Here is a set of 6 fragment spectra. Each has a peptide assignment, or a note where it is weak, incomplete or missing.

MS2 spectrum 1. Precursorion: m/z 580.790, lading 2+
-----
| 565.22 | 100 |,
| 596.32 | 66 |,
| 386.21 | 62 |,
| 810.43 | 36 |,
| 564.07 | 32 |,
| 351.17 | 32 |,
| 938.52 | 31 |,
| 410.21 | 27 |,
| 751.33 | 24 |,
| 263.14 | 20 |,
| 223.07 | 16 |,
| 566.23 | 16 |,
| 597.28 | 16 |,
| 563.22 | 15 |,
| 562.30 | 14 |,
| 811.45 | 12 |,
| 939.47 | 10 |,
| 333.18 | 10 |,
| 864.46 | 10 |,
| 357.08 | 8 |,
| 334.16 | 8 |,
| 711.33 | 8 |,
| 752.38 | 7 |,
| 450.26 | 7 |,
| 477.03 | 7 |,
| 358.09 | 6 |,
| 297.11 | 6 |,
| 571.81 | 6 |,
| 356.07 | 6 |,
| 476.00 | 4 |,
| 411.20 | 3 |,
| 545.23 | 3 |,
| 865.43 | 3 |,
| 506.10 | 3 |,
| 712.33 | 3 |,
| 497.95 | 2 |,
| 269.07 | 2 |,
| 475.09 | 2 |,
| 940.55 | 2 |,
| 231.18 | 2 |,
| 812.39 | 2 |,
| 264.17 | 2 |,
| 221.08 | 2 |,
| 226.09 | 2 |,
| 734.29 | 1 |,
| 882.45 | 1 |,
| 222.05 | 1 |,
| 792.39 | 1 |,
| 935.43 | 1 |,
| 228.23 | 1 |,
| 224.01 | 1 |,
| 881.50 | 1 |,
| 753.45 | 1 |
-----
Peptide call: no confident match

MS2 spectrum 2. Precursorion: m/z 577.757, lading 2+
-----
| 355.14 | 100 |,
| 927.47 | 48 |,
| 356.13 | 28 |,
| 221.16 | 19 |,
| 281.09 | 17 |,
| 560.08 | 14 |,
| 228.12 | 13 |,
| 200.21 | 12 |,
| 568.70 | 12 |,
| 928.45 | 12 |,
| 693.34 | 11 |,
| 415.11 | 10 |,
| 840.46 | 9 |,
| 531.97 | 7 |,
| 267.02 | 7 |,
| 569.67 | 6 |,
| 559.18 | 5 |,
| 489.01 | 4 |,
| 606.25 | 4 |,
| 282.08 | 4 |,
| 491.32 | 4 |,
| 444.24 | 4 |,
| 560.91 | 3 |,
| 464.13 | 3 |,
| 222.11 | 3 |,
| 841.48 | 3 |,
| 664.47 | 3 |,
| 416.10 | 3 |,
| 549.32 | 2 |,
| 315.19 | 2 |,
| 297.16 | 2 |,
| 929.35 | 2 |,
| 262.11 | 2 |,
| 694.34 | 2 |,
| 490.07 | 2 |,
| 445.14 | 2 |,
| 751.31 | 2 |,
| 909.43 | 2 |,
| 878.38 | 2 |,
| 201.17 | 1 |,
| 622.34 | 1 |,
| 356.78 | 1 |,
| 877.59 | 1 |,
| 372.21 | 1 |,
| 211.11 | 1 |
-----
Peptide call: NISFSDN[+0.9840]NSR
How sure: 55%
Next best: NISFSDNN[+0.9840]SR (prob. 45%)
Identified fragments for the leading candidate: 491.32 = y4; 606.25 = y5; 693.34 = y6; 840.46 = y7; 927.47 = y8; 228.12 = b2; 315.19 = b3; 549.32 = b5; 664.47 = b6; 909.43 = y8-H2O; 297.16 = b3-H2O; 444.24 = b4-H2O; 200.21 = a2; 568.70 = precursor-H2O^2; 694.34 = y6 M+1; 841.48 = y7 M+1; 928.45 = y8 M+1

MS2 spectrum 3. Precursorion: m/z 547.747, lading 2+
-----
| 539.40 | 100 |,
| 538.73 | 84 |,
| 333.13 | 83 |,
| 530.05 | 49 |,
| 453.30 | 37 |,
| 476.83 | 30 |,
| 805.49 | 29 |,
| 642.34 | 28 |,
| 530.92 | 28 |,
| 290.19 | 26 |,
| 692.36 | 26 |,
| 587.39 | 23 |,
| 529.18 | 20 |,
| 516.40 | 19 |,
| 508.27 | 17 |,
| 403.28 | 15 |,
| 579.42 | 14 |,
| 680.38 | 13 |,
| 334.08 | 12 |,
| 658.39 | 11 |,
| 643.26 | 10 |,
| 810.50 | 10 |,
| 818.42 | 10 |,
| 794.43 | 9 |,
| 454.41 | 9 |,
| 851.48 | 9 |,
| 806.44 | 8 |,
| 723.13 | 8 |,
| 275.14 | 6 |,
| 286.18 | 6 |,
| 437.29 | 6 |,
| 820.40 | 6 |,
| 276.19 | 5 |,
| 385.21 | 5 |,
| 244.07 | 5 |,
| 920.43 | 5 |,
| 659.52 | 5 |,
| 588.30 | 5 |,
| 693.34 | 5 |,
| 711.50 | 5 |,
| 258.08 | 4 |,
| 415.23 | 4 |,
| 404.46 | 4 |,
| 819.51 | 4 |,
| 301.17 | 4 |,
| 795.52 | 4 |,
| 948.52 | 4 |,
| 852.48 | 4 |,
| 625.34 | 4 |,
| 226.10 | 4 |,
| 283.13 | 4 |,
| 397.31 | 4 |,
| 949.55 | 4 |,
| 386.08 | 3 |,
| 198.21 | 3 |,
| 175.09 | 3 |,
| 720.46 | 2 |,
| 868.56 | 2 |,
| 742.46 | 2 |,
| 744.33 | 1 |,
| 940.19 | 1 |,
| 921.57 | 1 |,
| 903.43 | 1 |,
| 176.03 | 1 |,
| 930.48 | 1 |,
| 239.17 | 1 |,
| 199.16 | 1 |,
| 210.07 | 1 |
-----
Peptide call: [+27.9949]-NTGNNLYDR
How sure: 90%
PTMs: formylation on the N-terminus
Explained intensity: 41%
Identified fragments: 175.09 = y1; 290.19 = y2; 453.30 = y3; 680.38 = y5; 794.43 = y6; 851.48 = y7; 476.83 = y8^2; 244.07 = b2; 301.17 = b3; 415.23 = b4; 529.18 = b5; 642.34 = b6; 805.49 = b7; 920.43 = b8; 226.10 = b2-H2O; 283.13 = b3-H2O; 397.31 = b4-H2O; 625.34 = b6-NH3; 903.43 = b8-NH3; 538.73 = precursor-H2O^2; 454.41 = y3 M+1; 643.26 = b6 M+1; 795.52 = y6 M+1; 806.44 = b7 M+1; 852.48 = y7 M+1; 921.57 = b8 M+1

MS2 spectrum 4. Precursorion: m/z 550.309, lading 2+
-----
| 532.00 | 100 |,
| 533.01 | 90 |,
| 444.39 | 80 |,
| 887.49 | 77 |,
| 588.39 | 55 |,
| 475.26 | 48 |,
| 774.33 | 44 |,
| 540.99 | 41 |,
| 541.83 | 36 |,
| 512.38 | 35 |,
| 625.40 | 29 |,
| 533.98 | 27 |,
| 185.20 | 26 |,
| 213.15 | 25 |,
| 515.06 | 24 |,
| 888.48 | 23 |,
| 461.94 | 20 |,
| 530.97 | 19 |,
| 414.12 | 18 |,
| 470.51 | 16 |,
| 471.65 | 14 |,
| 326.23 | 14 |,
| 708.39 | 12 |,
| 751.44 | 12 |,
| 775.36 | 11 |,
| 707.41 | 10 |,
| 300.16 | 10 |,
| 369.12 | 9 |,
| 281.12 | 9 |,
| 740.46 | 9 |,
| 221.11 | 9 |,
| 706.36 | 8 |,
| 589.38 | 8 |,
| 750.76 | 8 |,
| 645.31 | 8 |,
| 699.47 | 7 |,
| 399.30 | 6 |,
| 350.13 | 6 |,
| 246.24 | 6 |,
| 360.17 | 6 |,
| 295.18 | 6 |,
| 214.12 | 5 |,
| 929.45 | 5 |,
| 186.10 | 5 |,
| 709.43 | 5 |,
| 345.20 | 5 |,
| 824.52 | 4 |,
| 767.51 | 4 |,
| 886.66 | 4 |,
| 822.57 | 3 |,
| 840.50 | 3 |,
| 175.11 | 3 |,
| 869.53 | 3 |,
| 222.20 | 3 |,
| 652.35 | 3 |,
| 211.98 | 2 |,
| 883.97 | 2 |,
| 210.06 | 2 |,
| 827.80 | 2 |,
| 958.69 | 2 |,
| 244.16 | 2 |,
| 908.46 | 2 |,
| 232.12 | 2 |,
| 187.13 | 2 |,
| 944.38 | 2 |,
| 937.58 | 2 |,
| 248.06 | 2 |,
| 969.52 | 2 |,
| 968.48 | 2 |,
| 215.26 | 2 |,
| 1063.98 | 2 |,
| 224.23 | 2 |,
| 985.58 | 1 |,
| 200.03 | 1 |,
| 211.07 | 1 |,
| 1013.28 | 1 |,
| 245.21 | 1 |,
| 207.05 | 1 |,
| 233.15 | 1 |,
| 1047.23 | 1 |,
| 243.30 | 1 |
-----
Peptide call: VILE[+57.0215]IDNAR
How sure: 90%
PTMs: carbamidomethylation on E4
Explained intensity: 49%
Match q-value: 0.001
Identified fragments: 175.11 = y1; 246.24 = y2; 360.17 = y3; 475.26 = y4; 588.39 = y5; 774.33 = y6; 887.49 = y7; 444.39 = y7^2; 213.15 = b2; 326.23 = b3; 512.38 = b4; 625.40 = b5; 740.46 = b6; 869.53 = y7-H2O; 908.46 = b8-NH3; 185.20 = a2; 540.99 = precursor-H2O^2; 589.38 = y5 M+1; 775.36 = y6 M+1; 888.48 = y7 M+1

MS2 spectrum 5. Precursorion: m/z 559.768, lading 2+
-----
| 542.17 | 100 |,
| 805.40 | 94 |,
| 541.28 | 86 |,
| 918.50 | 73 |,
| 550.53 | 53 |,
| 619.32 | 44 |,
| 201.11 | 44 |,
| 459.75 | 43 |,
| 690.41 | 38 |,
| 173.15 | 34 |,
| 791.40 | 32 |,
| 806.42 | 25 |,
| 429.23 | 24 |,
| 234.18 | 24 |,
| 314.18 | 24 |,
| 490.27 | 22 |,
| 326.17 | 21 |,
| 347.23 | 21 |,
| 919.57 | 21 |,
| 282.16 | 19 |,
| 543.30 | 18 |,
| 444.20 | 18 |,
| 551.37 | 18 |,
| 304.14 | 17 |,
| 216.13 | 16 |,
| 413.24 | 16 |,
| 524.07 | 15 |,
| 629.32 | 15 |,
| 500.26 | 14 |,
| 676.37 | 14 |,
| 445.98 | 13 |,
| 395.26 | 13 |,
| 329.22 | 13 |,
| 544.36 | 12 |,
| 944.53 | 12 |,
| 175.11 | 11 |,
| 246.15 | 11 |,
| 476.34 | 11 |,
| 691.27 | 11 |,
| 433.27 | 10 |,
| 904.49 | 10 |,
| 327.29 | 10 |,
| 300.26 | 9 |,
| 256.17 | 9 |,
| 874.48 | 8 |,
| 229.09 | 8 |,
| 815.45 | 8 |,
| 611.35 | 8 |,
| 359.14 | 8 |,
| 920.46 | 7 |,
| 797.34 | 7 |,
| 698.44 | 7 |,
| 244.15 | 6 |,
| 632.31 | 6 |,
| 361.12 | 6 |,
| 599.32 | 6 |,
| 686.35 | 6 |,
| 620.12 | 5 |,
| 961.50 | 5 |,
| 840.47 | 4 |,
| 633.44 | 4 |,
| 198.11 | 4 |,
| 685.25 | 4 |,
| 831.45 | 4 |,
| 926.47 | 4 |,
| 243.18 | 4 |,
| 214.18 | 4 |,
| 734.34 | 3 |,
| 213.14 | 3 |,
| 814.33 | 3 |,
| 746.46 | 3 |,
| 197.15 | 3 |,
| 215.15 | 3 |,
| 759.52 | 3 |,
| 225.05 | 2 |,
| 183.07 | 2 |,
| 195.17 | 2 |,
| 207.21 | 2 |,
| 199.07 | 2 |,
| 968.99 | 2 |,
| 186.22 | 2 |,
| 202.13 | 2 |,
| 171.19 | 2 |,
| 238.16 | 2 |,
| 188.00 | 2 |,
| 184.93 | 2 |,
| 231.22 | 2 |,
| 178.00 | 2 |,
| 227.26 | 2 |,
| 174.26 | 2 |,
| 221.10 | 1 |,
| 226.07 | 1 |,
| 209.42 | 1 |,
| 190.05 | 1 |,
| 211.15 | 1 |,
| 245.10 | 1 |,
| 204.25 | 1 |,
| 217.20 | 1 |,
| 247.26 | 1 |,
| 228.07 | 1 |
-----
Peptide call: SLLDAEE[+57.0215]ER
How sure: 65%
Next best: SLLDAE[+57.0215]EER (prob. 5%); anything else (prob. 30%)
Identified fragments for the leading candidate: 175.11 = y1; 304.14 = y2; 490.27 = y3; 619.32 = y4; 690.41 = y5; 805.40 = y6; 918.50 = y7; 459.75 = y7^2; 201.11 = b2; 314.18 = b3; 429.23 = b4; 500.26 = b5; 629.32 = b6; 815.45 = b7; 944.53 = b8; 183.07 = b2-H2O; 611.35 = b6-H2O; 797.34 = b7-H2O; 926.47 = b8-H2O; 173.15 = a2; 550.53 = precursor-H2O^2; 691.27 = y5 M+1; 806.42 = y6 M+1; 919.57 = y7 M+1

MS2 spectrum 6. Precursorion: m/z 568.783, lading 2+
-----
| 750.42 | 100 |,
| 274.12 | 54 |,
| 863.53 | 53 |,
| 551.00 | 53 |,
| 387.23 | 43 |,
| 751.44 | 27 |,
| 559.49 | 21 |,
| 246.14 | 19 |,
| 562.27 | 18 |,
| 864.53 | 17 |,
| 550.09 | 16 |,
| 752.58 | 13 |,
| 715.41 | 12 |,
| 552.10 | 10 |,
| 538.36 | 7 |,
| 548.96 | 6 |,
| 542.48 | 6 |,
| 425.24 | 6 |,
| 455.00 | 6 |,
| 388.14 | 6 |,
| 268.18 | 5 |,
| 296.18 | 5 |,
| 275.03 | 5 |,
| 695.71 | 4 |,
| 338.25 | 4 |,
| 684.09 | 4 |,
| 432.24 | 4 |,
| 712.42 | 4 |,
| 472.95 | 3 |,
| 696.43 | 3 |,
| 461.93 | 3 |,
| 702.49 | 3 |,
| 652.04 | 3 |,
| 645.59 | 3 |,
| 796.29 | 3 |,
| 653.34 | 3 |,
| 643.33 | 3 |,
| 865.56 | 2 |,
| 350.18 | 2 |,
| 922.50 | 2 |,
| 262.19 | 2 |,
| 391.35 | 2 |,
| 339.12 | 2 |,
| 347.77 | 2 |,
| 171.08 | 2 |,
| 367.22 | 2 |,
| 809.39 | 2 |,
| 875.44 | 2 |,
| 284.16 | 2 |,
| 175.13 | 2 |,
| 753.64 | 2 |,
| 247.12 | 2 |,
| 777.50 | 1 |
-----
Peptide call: SE[+57.0215]LPDIYSR
How sure: 65%
Next best: [+57.0215]-SELPDIYSR (prob. 5%); anything else (prob. 30%)
Identified fragments for the leading candidate: 175.13 = y1; 262.19 = y2; 425.24 = y3; 538.36 = y4; 653.34 = y5; 750.42 = y6; 863.53 = y7; 432.24 = y7^2; 274.12 = b2; 387.23 = b3; 712.42 = b6; 875.44 = b7; 246.14 = a2; 559.49 = precursor-H2O^2; 388.14 = b3 M+1; 751.44 = y6 M+1; 864.53 = y7 M+1

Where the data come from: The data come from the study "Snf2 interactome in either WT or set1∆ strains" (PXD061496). Source species: Saccharomyces cerevisiae. The peptides come from proteins digested with trypsin. The spectra were recorded on Orbitrap Fusion. Low-resolution MS/MS; allow 0.5 m/z on fragment masses.